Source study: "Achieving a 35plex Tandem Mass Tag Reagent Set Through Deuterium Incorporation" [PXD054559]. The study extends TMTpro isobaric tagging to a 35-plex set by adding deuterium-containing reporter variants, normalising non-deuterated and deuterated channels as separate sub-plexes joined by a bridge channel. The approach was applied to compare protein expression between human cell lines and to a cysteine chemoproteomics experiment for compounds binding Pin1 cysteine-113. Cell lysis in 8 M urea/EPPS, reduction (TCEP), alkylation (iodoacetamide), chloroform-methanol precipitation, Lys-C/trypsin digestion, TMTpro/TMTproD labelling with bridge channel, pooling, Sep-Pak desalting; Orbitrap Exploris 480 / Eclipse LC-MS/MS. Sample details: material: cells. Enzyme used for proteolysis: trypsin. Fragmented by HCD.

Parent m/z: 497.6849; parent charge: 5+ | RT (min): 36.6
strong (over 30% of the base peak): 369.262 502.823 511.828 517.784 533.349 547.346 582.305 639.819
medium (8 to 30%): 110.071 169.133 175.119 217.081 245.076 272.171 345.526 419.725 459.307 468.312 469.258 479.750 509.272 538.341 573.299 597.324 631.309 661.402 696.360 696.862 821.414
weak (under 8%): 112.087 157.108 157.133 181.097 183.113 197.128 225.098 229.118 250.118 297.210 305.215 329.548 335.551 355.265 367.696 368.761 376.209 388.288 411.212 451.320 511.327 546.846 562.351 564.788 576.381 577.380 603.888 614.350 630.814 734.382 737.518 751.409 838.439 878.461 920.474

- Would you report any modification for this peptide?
  Yes. Modification(s): a TMTpro tag on the N-terminus and a TMTpro tag on K1.

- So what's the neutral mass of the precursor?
  2483.388 Da. Working: subtract the proton mass 1.00728 from the m/z, then multiply by 5.

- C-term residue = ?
  R (arginine).

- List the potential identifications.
  1. [TMTpro]-K[TMTpro]PTSALDEPVSHWRPR: firm, 99%

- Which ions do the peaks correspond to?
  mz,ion
517.78,y8²⁺
547.35,b5²⁺
369.26,b1²⁺
511.83,b4²⁺
639.82,y10²⁺
502.82,b4-H2O²⁺
582.31,y9²⁺
661.40,b7²⁺
419.73,y6²⁺
573.30,y9-H2O²⁺
169.13,int PV-CO
469.26,y7²⁺
468.31,b3²⁺
272.17,y2
110.07,H immonium
509.27,y8-NH3²⁺
821.41,y6-NH3
597.32,y4-NH3
345.53,y8³⁺
175.12,y1
538.34,b5-H2O²⁺
696.86,y11²⁺ isotope
459.31,b3-H2O²⁺
245.08,int DE
696.36,y11²⁺
631.31,y10-NH3²⁺
217.08,int DE-CO
603.89,b6²⁺
838.44,y6
614.35,y4
229.12,int LD
197.13,int PV
305.22,intact tag
734.38,y5-NH3
411.21,y6-NH3²⁺
376.21,y5²⁺
225.10,int SH
630.81,y10-H2O²⁺
157.11,y1-H2O
112.09,R-NH3 immonium
737.52,b1
751.41,y5
367.70,y5-NH3²⁺

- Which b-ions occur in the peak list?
  b1, b3, b4, b5, b6 and b7.

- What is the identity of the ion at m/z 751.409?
  The ion y5 gives the peak at m/z 751.409; it corresponds to the last 5 residues (HWRPR), charge 1+.

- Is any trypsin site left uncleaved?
  Missed cleavages: none.